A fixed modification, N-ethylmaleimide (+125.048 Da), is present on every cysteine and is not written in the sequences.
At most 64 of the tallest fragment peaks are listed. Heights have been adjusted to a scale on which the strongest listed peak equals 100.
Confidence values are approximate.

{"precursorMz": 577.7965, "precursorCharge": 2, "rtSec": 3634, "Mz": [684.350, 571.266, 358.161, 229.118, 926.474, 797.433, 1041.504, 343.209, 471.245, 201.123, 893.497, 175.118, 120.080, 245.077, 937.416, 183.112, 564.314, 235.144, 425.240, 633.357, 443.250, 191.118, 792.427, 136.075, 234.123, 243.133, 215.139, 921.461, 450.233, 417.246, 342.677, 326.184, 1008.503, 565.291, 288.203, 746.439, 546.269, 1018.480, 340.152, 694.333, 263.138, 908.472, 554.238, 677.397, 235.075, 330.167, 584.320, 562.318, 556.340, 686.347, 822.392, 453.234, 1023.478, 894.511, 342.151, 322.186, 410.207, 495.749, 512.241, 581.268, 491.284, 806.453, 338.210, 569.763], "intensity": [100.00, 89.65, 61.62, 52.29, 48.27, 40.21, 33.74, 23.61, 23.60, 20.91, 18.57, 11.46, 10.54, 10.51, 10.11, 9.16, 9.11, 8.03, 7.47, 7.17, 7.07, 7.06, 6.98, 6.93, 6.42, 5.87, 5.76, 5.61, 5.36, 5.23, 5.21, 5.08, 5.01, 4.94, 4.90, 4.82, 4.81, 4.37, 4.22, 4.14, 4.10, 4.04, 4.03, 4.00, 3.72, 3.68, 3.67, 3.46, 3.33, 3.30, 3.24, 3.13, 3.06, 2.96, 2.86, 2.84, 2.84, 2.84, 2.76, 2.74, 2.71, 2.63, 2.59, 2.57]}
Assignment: LDELICPAR
Confidence: secure, 99%
Not ruled out: none
Calculated mass: 1153.5801 Da; Mass error: -1.5 ppm; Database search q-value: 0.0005; Order not shown by the fragments: P7-A8
Annotated peaks: y_1 175.118, a_2 201.123, EL-CO internal 215.139, b_2 229.118, EL internal 243.133, DE internal 245.077, y_3-NH3 326.184, a_3 330.167, b_3-H2O 340.152, IC internal 342.151, y_5++ 342.677, y_3 343.209, b_3 358.161, a_4 443.250, b_4-H2O 453.234, b_4 471.245, y_4-NH3 554.238, y_4 571.266, y_5 684.350, y_6 797.433, y_7-H2O 908.472, y_7 926.474, y_8 1041.504
Looks chimeric with: M(ox)SEDLFELR (2+, m/z 578.27): b_2 235.075, y_2 288.203, y_3 417.246, y_4 564.314, y_5 677.397, y_6 792.427, y_7 921.461, y_8 1008.503

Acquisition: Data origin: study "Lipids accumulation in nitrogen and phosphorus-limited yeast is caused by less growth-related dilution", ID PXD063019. Organisms in this study: Yarrowia lipolytica and Rhodotorula toruloides. Recorded for this sample: strain: IFO0880; material: cells; method: label-free data-dependent acquisition, Orbitrap Fusion Lumos. The peptides result from digestion with trypsin. Spectra were acquired by HCD fragmentation.